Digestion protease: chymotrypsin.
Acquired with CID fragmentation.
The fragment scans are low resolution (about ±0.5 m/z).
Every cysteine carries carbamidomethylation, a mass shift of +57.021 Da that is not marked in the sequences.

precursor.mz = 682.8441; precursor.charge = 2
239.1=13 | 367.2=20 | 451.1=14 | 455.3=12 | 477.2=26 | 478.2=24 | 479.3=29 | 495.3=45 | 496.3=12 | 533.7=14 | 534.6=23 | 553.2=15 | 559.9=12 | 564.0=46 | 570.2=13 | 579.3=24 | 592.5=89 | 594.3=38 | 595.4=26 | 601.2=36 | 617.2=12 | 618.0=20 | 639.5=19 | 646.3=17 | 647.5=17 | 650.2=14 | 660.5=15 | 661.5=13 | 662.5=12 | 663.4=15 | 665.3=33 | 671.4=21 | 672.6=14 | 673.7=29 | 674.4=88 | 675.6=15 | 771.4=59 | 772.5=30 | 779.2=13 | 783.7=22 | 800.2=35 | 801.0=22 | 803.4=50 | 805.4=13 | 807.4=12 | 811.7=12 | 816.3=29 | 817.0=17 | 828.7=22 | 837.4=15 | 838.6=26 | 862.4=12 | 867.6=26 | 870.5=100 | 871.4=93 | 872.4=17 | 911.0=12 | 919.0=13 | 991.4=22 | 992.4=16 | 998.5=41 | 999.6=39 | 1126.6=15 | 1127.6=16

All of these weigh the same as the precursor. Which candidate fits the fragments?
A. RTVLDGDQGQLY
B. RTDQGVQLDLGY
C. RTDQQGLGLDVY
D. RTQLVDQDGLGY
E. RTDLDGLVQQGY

Choice E (RTDLDGLVQQGY). Matching the b and y ions to the spectrum gives 1 for A, 6 for B, 2 for C, 4 for D and 12 for E.

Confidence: confident, 99%
What each peak is: 239.1 [y2+]; 367.2 [y3+]; 495.3 [y4+]; 594.3 [y5+]; 601.2 [b5+]; 771.4 [b7+]; 870.5 [b8+]; 998.5 [b9+]; 1126.6 [b10+]; 564.0 [b10++]; 592.5 [b11++]; 477.2 [y4-H2O+]; 862.4 [y8-NH3+]; 673.7 [precursor-H2O++]; 496.3 [y4+ M+1]; 772.5 [b7+ M+1]